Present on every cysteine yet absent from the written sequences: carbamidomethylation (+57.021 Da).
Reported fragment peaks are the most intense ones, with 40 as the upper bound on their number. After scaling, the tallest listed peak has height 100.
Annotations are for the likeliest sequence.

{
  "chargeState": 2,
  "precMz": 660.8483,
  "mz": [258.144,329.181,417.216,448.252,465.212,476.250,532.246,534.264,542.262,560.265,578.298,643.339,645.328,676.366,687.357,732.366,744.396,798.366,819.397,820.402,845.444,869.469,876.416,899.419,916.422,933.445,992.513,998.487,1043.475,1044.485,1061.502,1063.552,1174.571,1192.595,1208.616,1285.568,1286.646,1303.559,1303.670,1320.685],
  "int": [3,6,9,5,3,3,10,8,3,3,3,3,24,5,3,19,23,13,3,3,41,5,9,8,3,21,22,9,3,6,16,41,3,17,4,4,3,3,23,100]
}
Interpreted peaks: 1320.69 p | 845.44 y7 | 1063.55 y9 | 645.33 y5 | 744.40 y6 | 992.51 y8 | 1192.60 y10 | 532.25 y4 | 417.22 y3 | 329.18 b3 | 448.25 a4 | 676.37 b6 | 1174.57 y10-H2O | 476.25 b4 | 560.27 b5-NH3 | 258.14 b2
Top hit: KEAFTVIDQNR
Posterior probability: 99%
Other possibilities: none close
Molecular formula: C57H93N17O19
Mass error: -1.0 ppm
Matched intensity: 64%
Cleavages seen: 8 of 10
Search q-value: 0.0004
Measured neutral mass: 1319.682 Da

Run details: Source species: Mus musculus. Digestion: trypsin. Instrument | timsTOF Pro. Multiply charged fragments may be listed at their singly charged m/z, since the data were charge-deconvoluted.